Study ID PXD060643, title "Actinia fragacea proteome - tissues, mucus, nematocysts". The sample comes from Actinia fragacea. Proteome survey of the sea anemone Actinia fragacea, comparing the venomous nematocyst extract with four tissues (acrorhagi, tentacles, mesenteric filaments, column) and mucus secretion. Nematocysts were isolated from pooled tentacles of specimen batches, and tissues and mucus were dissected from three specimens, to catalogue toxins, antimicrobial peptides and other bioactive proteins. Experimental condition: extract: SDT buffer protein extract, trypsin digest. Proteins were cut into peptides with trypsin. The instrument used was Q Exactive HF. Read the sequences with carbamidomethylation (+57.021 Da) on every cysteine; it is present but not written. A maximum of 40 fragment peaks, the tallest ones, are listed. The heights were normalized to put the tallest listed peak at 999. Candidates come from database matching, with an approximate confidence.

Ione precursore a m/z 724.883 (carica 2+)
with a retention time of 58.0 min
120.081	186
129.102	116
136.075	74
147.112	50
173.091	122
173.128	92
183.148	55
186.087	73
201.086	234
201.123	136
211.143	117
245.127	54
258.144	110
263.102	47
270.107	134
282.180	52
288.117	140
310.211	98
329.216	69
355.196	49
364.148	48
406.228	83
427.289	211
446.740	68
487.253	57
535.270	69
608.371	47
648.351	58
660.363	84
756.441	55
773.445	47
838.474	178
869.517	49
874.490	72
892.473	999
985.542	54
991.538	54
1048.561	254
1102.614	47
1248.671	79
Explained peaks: 120.08 = imm F | 129.10 = y1-H2O | 147.11 = y1 | 173.09 = a2 | 201.09 = b2 | 201.12 = y2-NH3 | 245.13 = int(PF) | 258.14 = int(SLG) | 270.11 = b3-H2O | 288.12 = b3 | 406.23 = y4 | 446.74 = y8^2 | 487.25 = int(PFLE) | 535.27 = y5 | 648.35 = y6 | 892.47 = y8 | 991.54 = y9 | 1048.56 = y10 | 1248.67 = y12
Peptide matches:
* AESLGVPFLETSAK (very high, 99%)
Modifications: none
Chemical formula: C65H105N15O22
Explained intensity: 65%
Backbone bonds with an ion: 9 of 13
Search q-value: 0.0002
Source protein: Ras-related protein Rab-1A (LOC116302738, A0A6P8ILU8)
Order not fixed by the main ion series: A1-E2, P7-F8, T11-A13